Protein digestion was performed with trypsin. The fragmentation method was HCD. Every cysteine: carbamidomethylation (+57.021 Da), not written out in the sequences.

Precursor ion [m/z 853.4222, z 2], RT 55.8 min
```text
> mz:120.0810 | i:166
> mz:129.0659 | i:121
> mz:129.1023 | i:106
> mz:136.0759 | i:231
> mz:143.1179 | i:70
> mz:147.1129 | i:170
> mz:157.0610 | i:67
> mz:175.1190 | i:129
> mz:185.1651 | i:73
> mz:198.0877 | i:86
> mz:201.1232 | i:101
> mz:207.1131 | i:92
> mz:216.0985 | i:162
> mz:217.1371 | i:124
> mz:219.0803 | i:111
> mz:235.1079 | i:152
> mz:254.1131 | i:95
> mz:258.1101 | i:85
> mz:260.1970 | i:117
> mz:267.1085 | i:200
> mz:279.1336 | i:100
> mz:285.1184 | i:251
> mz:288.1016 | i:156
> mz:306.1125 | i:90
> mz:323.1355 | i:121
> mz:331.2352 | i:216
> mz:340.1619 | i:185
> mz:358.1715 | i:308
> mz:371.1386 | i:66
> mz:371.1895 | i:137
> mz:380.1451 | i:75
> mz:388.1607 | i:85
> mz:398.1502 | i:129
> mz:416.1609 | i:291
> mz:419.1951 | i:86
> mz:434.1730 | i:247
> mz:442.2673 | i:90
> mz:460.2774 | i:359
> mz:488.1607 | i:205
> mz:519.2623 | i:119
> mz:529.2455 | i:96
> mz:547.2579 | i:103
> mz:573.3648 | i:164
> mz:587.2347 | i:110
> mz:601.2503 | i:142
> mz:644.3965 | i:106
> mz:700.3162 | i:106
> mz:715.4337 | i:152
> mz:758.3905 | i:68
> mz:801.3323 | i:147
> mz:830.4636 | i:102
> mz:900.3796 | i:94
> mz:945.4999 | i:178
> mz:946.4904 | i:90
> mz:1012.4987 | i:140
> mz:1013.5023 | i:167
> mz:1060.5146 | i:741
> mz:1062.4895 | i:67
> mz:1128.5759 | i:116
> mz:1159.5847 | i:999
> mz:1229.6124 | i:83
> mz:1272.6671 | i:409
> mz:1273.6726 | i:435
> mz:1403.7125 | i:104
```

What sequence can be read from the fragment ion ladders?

For the precursor at m/z 853.4222 in charge state 2+, the neutral mass is 1704.830 Da.

y-ion series, C-terminus onward, starting at 19.018 (water plus a proton):
y1 147.1129: +128.0951 = K
y2 260.1970: +113.0841 = L/I
y3 331.2352: +71.0382 = A
y4 460.2774: +129.0422 = E
y5 573.3648: +113.0874 = L/I
y6 644.3965: +71.0317 = A
y7 715.4337: +71.0372 = A
y8 830.4636: +115.0299 = D
y9 945.4999: +115.0363 = D
y10 1060.5146: +115.0147 = D
y11 1159.5847: +99.0701 = V
y12 1272.6671: +113.0824 = L/I
y13 1403.7125: +131.0454 = M
How far from the last y ion to MH+? 302.12 = a gap, left open

The b ladder begins at 1.007 (a proton) and is read from the N-terminus:
b 129.0659: +128.0586 = perhaps Q, or A + G (order unknown)
b 216.0985: +87.0326 = S
b 434.1730: +218.0745 = perhaps A + M(+15.99), or M + S (order unknown)
b 547.2579: +113.0849 = L/I

Between the cleavages of b 216.0985 and y 1403.7125, by the precursor mass: 87.03 = S

So far the sequence reads [128.0586 Da]SSMLVDDDAALEALK, with masses in place of the unread parts. L stands for leucine or isoleucine, which have the same mass.

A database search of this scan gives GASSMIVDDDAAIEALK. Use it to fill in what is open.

128.0586: GA, 128.059 by calculation
Calculated mass 1704.824 Da; observed 1704.830 Da.

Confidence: 99%
Identified fragments: b2 129.0659 | y1-H2O 129.1023 | y1 147.1129 | b3-H2O 198.0877 | b3 216.0985 | int(SM) 219.0803 | int(DAA) 258.1101 | y2 260.1970 | b4-H2O 285.1184 | int(SSM-H2O) 288.1016 | int(SSM) 306.1125 | y3 331.2352 | b5-H2O 416.1609 | int(SSMI) 419.1951 | b5 434.1730 | y4-H2O 442.2673 | y4 460.2774 | a6 519.2623 | b6-H2O 529.2455 | b6 547.2579 | y5 573.3648 | y6 644.3965 | y7 715.4337 | y8 830.4636 | y9 945.4999 | y10 1060.5146 | y11 1159.5847 | y12 1272.6671 | y12 M+1 1273.6726 | y13 1403.7125